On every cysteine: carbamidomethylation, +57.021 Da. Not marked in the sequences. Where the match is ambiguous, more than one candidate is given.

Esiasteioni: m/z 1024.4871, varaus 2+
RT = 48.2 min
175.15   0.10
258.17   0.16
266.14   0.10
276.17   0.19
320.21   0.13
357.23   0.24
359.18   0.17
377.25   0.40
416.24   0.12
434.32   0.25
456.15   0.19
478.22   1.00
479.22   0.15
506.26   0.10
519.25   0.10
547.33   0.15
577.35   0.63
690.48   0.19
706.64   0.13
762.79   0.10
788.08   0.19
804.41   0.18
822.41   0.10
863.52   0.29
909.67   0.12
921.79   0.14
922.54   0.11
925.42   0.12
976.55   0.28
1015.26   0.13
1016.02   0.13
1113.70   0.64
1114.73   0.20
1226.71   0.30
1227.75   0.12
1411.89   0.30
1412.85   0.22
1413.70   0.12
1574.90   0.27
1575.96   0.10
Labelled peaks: 175.15 y1, 863.52 y7, 976.55 y8, 1113.70 y9, 1226.71 y10, 1411.89 y12, 706.64 y12 2+, 1574.90 y13, 788.08 y13 2+, 909.67 y16 2+, 822.41 b8, 357.23 b4-H2O, 456.15 b5-H2O, 804.41 b8-H2O, 1114.73 y9 13C, 1227.75 y10 13C, 1412.85 y12 13C, 1575.96 y13 13C
Best match: DDGSVYGQIHIEEESTIR
Probability correct: 0.90
Formula: C86H134N24O34
Mass error: +5.0 ppm
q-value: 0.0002
Protein match: Synemin (SYNM, O15061)
Position in protein: 845-862
Observed mass: 2046.960 Da

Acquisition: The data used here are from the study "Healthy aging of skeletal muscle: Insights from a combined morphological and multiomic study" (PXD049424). The sample originates from Homo sapiens. The sample: material: skeletal muscle biopsy; clinical group: healthy (no neuromuscular disorder); extract: whole tissue protein lysate, tryptic digest. Digest: trypsin. Instrument: Orbitrap Fusion Lumos; fragmentation: HCD. Expect fragment mass errors of up to 0.5 m/z.